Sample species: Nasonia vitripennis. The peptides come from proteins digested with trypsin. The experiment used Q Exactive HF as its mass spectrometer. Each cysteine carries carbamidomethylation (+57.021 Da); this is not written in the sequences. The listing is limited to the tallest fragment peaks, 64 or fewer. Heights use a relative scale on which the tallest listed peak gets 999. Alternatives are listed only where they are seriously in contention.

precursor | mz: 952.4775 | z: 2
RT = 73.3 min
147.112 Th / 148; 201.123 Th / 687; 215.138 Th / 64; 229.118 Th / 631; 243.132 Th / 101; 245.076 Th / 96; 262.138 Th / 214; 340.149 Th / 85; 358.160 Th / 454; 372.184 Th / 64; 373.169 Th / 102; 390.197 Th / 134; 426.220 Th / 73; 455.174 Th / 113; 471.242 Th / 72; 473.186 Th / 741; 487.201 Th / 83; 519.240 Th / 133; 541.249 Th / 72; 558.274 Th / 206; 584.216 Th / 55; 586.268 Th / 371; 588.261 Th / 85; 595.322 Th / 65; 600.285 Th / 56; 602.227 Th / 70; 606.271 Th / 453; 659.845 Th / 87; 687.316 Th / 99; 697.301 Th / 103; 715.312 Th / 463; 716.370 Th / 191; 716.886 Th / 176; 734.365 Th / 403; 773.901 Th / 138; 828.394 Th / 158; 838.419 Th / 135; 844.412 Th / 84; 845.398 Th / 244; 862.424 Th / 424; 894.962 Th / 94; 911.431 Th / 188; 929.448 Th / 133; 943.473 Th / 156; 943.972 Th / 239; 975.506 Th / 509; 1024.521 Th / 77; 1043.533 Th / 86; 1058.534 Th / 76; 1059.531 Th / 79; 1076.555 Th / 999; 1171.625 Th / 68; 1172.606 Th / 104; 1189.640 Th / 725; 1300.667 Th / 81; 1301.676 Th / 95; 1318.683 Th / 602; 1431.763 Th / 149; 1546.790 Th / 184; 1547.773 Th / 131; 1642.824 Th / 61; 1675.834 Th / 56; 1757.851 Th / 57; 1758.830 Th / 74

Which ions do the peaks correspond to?
m/z 147.112: y1 +K
m/z 262.138: y2 +D
m/z 390.197: y3 +Q
m/z 519.240: y4 +E
m/z 606.271: y5 +S
m/z 734.365: y6 +K
m/z 862.424: y7 +Q
m/z 975.506: y8 +I
m/z 1076.555: y9 +T
m/z 1189.640: y10 +L
m/z 595.322: y10(2+)
m/z 1318.683: y11 +E
m/z 659.845: y11(2+)
m/z 1431.763: y12 +L
m/z 1546.790: y13 +D
m/z 773.901: y13(2+)
m/z 1675.834: y14 +E
m/z 838.419: y14(2+)
m/z 894.962: y15(2+) +L
m/z 229.118: b2 +DL
m/z 358.160: b3 +E
m/z 473.186: b4 +D
m/z 586.268: b5 +L
m/z 715.312: b6 +E
m/z 828.394: b7 +L
m/z 929.448: b8 +T
m/z 1642.824: b14
m/z 1757.851: b15 +D
m/z 372.184: y3-H2O
m/z 373.169: y3-NH3
m/z 588.261: y5-H2O
m/z 844.412: y7-H2O
m/z 845.398: y7-NH3
m/z 1059.531: y9-NH3
m/z 1171.625: y10-H2O
m/z 1172.606: y10-NH3
m/z 1300.667: y11-H2O
m/z 340.149: b3-H2O
m/z 455.174: b4-H2O
m/z 697.301: b6-H2O
m/z 911.431: b8-H2O
m/z 1024.521: b9-H2O
m/z 201.123: a2
m/z 558.274: a5
m/z 687.316: a6
m/z 943.473: precursor-H2O(2+)
m/z 215.138: int LT
m/z 243.132: int LE
m/z 245.076: int ED
m/z 471.242: int LEDL
m/z 487.201: int EDLE
m/z 943.972: precursor-H2O(2+) M+1
m/z 1301.676: y11-H2O M+1

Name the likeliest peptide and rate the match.
DLEDLELTIQKSEQDK (confidence 99%)

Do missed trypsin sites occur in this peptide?
Yes: after K11 (1 in all).

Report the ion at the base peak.
The peak at m/z 1076.555 is the ion y9, which here means the last 9 residues (TIQKSEQDK), charge 1+.

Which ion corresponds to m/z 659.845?
For m/z 659.845, the assignment is y11(2+): the last 11 residues (ELTIQKSEQDK), charge 2+.

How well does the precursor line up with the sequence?
Calculated m/z: 952.4784; error: -0.9 ppm.